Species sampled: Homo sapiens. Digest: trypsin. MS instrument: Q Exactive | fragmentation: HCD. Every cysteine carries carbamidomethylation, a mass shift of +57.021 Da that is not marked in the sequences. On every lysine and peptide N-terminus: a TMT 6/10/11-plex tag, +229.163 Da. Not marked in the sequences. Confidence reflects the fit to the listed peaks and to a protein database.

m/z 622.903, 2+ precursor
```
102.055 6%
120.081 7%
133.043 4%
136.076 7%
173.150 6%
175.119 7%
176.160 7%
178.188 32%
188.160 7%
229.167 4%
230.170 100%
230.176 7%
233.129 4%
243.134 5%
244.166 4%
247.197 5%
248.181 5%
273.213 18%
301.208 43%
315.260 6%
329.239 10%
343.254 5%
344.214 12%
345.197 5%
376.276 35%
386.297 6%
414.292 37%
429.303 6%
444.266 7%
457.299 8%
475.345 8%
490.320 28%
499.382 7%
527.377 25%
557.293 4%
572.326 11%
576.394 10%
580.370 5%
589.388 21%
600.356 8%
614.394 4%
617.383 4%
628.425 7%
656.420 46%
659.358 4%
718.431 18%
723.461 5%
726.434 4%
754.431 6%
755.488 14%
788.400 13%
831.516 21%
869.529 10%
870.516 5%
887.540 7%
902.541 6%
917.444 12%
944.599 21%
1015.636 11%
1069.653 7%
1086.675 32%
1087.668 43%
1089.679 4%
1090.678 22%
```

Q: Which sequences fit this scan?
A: ALLEVNK, probability 0.99

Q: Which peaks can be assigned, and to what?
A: y1 = 376.276, y2 = 490.320, y3 = 589.388, y4 = 718.431, y5 = 831.516, y6 = 944.599, b1 = 301.208, b2 = 414.292, b3 = 527.377, b4 = 656.420, b5 = 755.488, b6 = 869.529, a1 = 273.213, a2 = 386.297, a3 = 499.382, a4 = 628.425, parent-17^2 = 614.394, internal LE = 243.134, Imm-E = 102.055, cleaved tag = 230.170

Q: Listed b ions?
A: b1, b2, b3, b4, b5 and b6.

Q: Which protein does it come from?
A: Mesothelin (MSLN, Q13421), residues 397 to 403.

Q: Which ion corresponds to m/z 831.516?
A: That's y5 at m/z 831.516, in other words the last 5 residues (LEVNK), charge 1+.

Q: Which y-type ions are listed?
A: y1, y2, y3, y4, y5 and y6.